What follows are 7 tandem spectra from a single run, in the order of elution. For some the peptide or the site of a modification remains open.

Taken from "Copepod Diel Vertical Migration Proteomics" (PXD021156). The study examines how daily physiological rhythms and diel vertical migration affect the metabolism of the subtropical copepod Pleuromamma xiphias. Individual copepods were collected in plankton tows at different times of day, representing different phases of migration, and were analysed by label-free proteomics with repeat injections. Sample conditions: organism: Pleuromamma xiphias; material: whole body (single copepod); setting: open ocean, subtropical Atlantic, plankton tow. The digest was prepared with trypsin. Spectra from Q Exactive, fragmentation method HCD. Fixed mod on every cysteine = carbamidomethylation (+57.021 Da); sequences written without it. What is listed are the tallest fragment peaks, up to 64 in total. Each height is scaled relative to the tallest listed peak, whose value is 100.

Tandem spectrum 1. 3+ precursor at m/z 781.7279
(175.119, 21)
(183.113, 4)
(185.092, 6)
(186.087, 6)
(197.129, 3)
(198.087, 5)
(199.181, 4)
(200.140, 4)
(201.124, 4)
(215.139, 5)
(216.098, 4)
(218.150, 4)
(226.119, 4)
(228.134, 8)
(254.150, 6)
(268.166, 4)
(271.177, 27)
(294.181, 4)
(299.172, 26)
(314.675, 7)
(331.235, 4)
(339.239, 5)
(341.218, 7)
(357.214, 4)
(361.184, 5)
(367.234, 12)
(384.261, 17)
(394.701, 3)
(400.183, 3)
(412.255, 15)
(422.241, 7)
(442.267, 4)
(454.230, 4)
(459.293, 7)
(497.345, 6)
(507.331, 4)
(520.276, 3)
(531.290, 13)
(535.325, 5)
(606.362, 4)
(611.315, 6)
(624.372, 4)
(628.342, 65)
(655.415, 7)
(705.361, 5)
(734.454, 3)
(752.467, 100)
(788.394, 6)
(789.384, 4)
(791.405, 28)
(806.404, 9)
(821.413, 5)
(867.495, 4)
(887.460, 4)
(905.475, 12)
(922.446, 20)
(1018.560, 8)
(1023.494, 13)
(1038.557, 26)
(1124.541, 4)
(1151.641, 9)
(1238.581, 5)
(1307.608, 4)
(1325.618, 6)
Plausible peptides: no confident match

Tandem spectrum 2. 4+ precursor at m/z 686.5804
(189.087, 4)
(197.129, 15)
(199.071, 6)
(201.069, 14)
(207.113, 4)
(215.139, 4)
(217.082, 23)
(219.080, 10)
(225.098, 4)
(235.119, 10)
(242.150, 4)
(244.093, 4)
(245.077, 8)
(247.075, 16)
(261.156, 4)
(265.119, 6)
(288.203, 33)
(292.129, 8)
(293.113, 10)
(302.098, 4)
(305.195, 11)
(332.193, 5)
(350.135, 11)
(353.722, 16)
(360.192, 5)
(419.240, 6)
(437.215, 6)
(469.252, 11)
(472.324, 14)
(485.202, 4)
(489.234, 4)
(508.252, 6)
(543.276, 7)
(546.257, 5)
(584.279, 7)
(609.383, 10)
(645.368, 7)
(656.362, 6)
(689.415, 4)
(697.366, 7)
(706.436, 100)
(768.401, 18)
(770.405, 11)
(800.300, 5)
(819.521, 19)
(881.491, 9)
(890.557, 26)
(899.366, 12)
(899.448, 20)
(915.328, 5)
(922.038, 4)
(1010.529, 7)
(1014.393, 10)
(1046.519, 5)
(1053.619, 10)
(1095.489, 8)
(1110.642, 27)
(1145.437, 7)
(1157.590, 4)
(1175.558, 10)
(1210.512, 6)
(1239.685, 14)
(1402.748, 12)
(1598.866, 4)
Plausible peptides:
1. CDSGDGVSHMVPVYEGYALPHAILR	99%
Marked peaks: 288.203 -> y2 | 472.324 -> y4 | 609.383 -> y5 | 305.195 -> y5++ | 706.436 -> y6 | 353.722 -> y6++ | 819.521 -> y7 | 890.557 -> y8 | 1053.619 -> y9 | 1110.642 -> y10 | 1239.685 -> y11 | 1402.748 -> y12 | 1598.866 -> y14 | 915.328 -> b9 | 1145.437 -> b11 | 689.415 -> y6-NH3 | 197.129 -> internal-VP | 225.098 -> internal-SH | 235.119 -> internal-PH | 265.119 -> internal-YE-CO | 292.129 -> internal-GYA | 293.113 -> internal-YE | 350.135 -> internal-YEG | 360.192 -> internal-PVY | 419.240 -> internal-ALPH | 489.234 -> internal-PVYE | 546.257 -> internal-PVYEG

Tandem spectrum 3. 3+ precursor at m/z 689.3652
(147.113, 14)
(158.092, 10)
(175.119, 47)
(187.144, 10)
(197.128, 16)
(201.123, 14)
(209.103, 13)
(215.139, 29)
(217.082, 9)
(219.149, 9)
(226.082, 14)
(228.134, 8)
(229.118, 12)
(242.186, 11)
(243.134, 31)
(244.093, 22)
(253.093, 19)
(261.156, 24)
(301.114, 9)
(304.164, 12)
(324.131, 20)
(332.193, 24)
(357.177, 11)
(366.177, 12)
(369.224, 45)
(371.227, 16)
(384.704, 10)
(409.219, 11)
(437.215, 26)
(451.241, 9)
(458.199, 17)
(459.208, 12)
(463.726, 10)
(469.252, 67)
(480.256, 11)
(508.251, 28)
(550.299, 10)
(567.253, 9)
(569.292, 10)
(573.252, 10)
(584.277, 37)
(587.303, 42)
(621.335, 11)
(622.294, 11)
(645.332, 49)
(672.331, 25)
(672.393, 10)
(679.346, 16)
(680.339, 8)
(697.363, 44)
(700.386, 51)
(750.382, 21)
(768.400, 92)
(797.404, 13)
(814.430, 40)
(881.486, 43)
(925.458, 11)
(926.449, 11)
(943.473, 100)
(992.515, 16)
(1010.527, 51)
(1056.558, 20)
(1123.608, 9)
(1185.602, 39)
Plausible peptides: unassigned

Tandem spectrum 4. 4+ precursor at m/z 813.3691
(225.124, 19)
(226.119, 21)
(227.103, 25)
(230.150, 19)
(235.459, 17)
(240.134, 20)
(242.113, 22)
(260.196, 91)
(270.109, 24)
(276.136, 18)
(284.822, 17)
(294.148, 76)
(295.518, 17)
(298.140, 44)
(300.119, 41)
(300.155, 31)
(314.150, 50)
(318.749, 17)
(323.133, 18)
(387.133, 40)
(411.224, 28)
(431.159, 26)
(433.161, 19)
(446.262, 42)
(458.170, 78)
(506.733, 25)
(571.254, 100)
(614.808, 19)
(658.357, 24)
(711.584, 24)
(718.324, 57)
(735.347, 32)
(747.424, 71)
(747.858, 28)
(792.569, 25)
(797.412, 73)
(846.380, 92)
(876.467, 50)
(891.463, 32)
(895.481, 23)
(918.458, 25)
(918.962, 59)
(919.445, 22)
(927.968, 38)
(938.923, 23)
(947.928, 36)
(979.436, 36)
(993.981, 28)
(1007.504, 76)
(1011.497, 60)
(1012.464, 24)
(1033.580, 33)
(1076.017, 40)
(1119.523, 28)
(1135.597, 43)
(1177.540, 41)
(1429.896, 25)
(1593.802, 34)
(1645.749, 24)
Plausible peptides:
1. CPEALFQPSFLGMECSGLHETVYTSIM(+15.99)K picked at isotope +2	75%
2. CPEALFQPSFLGM(+15.99)ECSGLHETVYTSIMK picked at isotope +2	10%
Marked peaks under the best match: 294.148 -> y2 | 387.133 -> b3 | 458.170 -> b4 | 571.254 -> b5 | 718.324 -> b6 | 846.380 -> b7 | 1177.540 -> b10 | 230.150 -> y2-CH4SO | 276.136 -> y2-H2O | 1012.464 -> b9-H2O | 298.140 -> internal-PEA | 411.224 -> internal-PEAL

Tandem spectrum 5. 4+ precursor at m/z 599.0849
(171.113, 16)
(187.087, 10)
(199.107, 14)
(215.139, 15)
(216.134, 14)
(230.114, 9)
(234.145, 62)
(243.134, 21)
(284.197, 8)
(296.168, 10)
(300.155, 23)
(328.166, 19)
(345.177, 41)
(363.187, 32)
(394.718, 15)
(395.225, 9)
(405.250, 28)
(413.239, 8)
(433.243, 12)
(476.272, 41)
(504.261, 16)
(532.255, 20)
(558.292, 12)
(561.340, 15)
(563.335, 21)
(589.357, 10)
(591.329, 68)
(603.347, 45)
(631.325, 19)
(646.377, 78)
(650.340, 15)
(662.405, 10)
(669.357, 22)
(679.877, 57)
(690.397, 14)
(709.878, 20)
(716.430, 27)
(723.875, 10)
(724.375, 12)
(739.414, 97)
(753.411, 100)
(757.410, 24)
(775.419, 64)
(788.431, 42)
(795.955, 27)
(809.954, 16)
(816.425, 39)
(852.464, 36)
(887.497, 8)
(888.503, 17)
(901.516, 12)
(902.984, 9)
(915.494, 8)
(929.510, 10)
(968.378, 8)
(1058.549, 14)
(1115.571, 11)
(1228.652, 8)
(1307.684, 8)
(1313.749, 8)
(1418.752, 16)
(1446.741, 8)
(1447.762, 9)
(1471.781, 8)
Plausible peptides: not identified

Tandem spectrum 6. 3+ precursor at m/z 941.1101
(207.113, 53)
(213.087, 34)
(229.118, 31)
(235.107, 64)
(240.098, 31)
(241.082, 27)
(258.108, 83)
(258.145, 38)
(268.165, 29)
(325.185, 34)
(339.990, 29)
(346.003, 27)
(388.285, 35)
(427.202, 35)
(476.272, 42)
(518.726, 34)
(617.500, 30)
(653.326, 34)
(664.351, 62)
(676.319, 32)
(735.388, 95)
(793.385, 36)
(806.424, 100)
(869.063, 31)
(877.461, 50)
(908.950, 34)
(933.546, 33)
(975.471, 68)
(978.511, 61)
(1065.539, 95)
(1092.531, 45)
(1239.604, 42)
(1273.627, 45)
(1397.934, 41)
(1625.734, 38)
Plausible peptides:
1. EKLCYVALDFEQEM(+15.99)ATAAASTSLEK	90%
Marked peaks: 476.272 -> y4 | 664.351 -> y6 | 735.388 -> y7 | 806.424 -> y8 | 877.461 -> y9 | 978.511 -> y10 | 258.145 -> b2 | 793.385 -> b6 | 1092.531 -> b9 | 1239.604 -> b10 | 1625.734 -> b13 | 676.319 -> b5-H2O | 229.118 -> internal-LD | 240.098 -> internal-EQ-H2O | 258.108 -> internal-EQ

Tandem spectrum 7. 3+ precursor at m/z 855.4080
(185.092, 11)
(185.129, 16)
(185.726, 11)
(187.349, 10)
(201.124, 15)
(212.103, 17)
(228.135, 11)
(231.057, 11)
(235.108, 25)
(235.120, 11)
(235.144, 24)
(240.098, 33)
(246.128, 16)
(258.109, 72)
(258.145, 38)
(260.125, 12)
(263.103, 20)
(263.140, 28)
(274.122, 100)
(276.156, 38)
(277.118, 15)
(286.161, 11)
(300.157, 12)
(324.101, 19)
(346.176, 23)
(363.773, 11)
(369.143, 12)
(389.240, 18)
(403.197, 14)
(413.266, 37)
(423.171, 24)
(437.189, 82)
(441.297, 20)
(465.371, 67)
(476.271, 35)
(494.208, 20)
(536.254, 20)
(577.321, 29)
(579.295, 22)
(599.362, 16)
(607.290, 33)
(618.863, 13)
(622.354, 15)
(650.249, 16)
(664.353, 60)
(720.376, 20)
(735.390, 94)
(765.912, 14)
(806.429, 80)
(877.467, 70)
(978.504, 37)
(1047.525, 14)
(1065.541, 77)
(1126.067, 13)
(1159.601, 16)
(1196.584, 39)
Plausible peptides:
1. LCYVALDFEQEM(+15.99)ATAAASTSLEK	90%
Marked peaks: 276.156 -> y2 | 389.240 -> y3 | 476.271 -> y4 | 577.321 -> y5 | 664.353 -> y6 | 735.390 -> y7 | 806.429 -> y8 | 877.467 -> y9 | 978.504 -> y10 | 1196.584 -> y12 | 274.122 -> b2 | 437.189 -> b3 | 536.254 -> b4 | 607.290 -> b5 | 720.376 -> b6 | 258.145 -> y2-H2O | 246.128 -> a2 | 579.295 -> a5 | 185.129 -> internal-AL | 201.124 -> internal-SL | 235.108 -> internal-DF-CO | 235.144 -> internal-YV-CO | 240.098 -> internal-EQ-H2O | 258.109 -> internal-EQ | 260.125 -> internal-AST | 263.103 -> internal-DF | 263.140 -> internal-YV | 277.118 -> internal-FE | 300.157 -> internal-ALD | 324.101 -> internal-CY | 423.171 -> internal-CYV | 494.208 -> internal-CYVA